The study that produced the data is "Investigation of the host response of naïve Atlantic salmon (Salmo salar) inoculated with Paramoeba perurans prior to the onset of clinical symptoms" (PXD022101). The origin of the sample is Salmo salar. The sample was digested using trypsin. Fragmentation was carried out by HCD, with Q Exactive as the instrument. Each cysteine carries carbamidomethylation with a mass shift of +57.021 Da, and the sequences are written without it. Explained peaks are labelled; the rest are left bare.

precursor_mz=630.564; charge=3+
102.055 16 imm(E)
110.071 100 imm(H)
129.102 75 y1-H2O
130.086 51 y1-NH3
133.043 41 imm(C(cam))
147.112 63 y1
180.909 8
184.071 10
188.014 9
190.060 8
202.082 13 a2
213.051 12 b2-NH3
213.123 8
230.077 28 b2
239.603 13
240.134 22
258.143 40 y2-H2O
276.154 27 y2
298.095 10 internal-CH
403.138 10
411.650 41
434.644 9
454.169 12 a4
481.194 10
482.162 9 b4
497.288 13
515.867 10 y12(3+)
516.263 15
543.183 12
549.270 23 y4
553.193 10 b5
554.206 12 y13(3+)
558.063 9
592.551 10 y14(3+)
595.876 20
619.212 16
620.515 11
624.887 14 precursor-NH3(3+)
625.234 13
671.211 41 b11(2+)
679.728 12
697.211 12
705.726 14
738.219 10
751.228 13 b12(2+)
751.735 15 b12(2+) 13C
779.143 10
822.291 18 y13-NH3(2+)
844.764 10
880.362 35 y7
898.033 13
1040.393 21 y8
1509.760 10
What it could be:
1. NDDHACHCSEDCLEK 0.99
Modifications: only the fixed ones
Chemical formula: C71H108N24O31S3
Monoisotopic mass: 1888.6774 Da
Intensity explained: 67%
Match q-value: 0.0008
Protein match: Ectonucleotide pyrophosphatase/phosphodiesterase family member 2 (enpp2l, A0ABM3E2E4)
Residues: 109-123
Protein's organism: Salmo salar
Neutral mass: 1888.670 Da
Residues whose order the peaks leave open: C6-H7, S9-D11